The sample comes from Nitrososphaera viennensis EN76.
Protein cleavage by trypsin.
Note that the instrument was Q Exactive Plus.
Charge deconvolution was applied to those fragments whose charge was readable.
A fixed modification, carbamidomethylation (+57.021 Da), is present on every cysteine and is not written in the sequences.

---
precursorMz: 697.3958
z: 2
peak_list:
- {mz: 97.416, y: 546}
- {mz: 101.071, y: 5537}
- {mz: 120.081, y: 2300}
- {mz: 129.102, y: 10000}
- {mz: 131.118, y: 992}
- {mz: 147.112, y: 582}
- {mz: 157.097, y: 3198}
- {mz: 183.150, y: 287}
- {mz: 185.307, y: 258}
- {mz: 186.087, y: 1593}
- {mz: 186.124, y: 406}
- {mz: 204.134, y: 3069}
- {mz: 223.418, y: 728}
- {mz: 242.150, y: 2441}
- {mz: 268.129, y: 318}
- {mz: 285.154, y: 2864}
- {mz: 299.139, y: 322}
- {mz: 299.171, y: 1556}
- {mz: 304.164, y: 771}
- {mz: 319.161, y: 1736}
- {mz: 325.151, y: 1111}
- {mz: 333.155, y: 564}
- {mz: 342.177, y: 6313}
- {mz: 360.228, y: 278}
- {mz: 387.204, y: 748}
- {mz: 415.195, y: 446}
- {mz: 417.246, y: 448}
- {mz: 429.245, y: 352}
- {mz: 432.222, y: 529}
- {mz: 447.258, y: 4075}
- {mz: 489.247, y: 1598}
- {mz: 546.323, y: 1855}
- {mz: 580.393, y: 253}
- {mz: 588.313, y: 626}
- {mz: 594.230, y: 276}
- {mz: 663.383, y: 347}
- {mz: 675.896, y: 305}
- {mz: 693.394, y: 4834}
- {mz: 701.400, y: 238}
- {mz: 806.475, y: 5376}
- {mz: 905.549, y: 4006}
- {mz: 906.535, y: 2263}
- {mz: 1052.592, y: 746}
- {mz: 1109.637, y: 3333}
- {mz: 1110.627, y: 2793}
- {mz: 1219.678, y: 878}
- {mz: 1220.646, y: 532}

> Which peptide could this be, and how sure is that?
1) (+43.01)-IQGFVIFVKDGK - 0.90

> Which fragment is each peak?
129.10 (a1), 342.18 (b3), 101.07 (imm Q), 806.48 (y7), 693.39 (y6), 447.26 (y4), 905.55 (y8), 1109.64 (y10), 157.10 (b1), 204.13 (y2), 285.15 (b2), 120.08 (imm F), 546.32 (y5), 319.16 (y3), 489.25 (b4), 186.09 (int QG), 325.15 (b3-NH3), 1219.68 (y11-H2O), 304.16 (int GFV), 588.31 (b5), 147.11 (y1), 333.16 (int QGF), 432.22 (int QGFV), 186.12 (y2-H2O), 429.25 (y4-H2O), 268.13 (b2-NH3), 360.23 (int FVI), 701.40 (b6)